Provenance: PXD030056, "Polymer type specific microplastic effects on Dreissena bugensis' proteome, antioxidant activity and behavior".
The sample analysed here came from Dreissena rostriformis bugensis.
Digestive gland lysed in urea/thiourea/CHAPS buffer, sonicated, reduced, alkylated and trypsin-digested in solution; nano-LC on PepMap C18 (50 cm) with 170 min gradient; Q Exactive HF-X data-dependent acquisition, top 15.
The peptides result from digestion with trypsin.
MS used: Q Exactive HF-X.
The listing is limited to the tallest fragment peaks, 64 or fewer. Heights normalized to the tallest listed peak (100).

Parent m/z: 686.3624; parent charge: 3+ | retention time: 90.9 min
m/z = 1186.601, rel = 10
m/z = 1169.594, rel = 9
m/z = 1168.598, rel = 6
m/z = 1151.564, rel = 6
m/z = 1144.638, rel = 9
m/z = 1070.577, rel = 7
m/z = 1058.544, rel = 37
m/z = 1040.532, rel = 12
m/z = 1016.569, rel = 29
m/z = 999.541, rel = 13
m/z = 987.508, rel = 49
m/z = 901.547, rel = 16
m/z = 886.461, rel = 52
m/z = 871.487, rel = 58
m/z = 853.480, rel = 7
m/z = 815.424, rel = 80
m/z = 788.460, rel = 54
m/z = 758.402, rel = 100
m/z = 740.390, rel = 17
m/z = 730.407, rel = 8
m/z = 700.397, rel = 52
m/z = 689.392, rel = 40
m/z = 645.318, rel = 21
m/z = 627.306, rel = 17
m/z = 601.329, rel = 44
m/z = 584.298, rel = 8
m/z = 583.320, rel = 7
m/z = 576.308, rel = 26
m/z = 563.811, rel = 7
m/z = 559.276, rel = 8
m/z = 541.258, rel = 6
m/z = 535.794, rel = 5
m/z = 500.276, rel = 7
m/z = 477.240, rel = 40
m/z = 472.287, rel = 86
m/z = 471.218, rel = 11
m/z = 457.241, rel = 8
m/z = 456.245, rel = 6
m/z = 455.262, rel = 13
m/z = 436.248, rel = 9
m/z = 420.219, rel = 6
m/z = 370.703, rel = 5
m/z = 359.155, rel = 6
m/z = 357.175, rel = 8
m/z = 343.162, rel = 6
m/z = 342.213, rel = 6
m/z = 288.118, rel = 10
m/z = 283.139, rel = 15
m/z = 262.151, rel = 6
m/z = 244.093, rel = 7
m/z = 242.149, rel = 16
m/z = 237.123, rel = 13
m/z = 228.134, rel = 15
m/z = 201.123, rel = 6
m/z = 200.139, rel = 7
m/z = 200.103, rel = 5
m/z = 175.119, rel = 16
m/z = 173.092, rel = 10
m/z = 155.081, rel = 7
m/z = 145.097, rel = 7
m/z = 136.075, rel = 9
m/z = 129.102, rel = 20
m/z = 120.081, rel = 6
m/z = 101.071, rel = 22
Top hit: KAAADTSLIQATADVEPLSR
Chance of being right: 0.90
Theoretical neutral mass: 2056.0800 Da
Share of listed intensity explained: 72%
Bond coverage: 15 of 19
Observed mass: 2056.065 Da
Fragment annotation: {"101.071": "imm(Q)", "145.097": "int. AT-28", "155.081": "int. AT-18", "173.092": "int. AT", "175.119": "y1", "200.103": "int. QA", "200.139": "b2", "201.123": "int. SL", "228.134": "y4-17^2", "242.149": "int. IQ", "262.151": "y2", "288.118": "int. ADT", "342.213": "b4", "359.155": "int. AADT", "370.703": "b8-18^2", "436.248": "b9^2", "455.262": "y4-17", "457.241": "b5", "472.287": "y4", "500.276": "b10^2", "535.794": "b11^2", "541.258": "b6-17", "583.320": "y5-18", "584.298": "y5-17", "601.329": "y5", "627.306": "b7-18", "645.318": "b7", "700.397": "y6", "730.407": "a8", "740.390": "b8-18", "758.402": "b8", "815.424": "y7", "853.480": "b9-18", "871.487": "b9", "886.461": "y8", "987.508": "y9", "999.541": "b10", "1040.532": "y10-18", "1058.544": "y10", "1070.577": "b11", "1168.598": "y11-18", "1169.594": "y11-18 M+1", "1186.601": "y11"}
Looks chimeric with: AGVQDIVLVGGSTR, 2+, precursor 686.38. Ions: y4 420.219, b5 471.218, y5 477.240, y6 576.308, y7 689.392, y8 788.460, y9 901.547, y10 1016.569